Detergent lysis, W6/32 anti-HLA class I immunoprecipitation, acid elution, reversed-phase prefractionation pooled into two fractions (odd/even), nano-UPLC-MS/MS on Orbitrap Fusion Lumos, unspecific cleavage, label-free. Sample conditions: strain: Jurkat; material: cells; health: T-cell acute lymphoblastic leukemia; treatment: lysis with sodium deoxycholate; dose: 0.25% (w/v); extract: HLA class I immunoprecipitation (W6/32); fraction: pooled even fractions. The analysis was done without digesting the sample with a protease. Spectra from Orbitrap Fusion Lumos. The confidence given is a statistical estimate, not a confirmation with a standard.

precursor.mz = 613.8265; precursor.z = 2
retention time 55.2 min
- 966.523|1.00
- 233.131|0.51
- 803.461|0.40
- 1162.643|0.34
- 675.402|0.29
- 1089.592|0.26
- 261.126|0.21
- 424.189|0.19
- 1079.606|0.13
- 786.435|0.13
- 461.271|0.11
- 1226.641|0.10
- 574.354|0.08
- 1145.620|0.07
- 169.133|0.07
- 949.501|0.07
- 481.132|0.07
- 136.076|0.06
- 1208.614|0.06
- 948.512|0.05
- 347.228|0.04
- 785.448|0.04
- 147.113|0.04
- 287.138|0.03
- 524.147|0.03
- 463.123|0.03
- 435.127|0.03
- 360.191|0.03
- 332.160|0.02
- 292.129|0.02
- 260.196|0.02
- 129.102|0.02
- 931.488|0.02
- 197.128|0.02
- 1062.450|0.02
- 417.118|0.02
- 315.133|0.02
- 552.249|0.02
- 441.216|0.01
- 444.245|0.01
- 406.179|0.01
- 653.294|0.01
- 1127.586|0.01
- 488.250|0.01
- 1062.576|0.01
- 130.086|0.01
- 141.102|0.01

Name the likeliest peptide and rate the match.
M[Oxidation]LYQTINSLK
Est. probability: 0.99

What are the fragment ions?
129.102 (y1-18), 130.086 (y1-17), 136.076 (imm(Y)), 147.113 (y1), 197.128 (b2-64), 233.131 (a2), 260.196 (y2), 261.126 (b2), 292.129 (int. YQ), 347.228 (y3), 360.191 (b3-64), 406.179 (b3-18), 424.189 (b3), 444.245 (y4-17), 461.271 (y4), 488.250 (b4-64), 552.249 (b4), 574.354 (y5), 653.294 (b5), 675.402 (y6), 785.448 (y7-18), 786.435 (y7-17), 803.461 (y7), 948.512 (y8-18), 949.501 (y8-17), 966.523 (y8), 1062.576 (y9-17), 1079.606 (y9), 1226.641 (precursor)

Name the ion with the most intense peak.
m/z 966.523 is due to y8, that is, the last 8 residues (YQTINSLK), charge 1+.

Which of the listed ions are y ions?
y1, y2, y3, y4, y5, y6, y7, y8 and y9.